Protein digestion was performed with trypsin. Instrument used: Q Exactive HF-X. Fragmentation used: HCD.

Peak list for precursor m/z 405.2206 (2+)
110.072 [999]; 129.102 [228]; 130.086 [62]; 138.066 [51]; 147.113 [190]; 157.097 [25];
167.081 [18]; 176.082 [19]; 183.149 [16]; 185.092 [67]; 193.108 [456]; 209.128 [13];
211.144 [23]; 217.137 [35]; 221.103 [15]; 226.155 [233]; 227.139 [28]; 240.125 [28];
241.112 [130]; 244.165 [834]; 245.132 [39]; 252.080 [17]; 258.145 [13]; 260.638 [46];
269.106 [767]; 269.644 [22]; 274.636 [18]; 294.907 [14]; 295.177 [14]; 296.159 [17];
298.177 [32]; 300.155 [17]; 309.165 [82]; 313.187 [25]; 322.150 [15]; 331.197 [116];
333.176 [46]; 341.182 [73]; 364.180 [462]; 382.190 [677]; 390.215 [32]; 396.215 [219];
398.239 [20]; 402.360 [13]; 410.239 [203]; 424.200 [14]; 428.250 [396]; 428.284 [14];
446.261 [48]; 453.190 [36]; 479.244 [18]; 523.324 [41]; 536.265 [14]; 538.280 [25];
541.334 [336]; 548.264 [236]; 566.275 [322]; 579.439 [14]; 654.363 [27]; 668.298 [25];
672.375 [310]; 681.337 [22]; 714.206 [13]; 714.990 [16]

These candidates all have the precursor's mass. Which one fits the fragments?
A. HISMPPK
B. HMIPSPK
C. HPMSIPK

B
Number of matched b and y ions: 4 for A, 11 for B and 5 for C.

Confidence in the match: 99%
Marked peaks:
110.07  Imm-H
129.10  y1-H2O
130.09  y1-NH3
147.11  y1
157.10  internal-PS-CO
167.08  internal-PS-H2O
183.15  internal-IP-CO
185.09  internal-PS
211.14  internal-IP
217.14  internal-MI-CO
226.16  y2-H2O
227.14  y2-NH3
240.13  b4++
241.11  a2
244.17  y2
245.13  internal-MI
269.11  b2
274.64  b5-H2O++
298.18  internal-IPS
313.19  y3-H2O
331.20  y3
364.18  b3-H2O
382.19  b3
396.22  prec-H2O++
410.24  y4-H2O
428.25  y4
479.24  b4
523.32  y5-H2O
538.28  a5
541.33  y5
548.26  b5-H2O
566.28  b5
654.36  y6-H2O
672.38  y6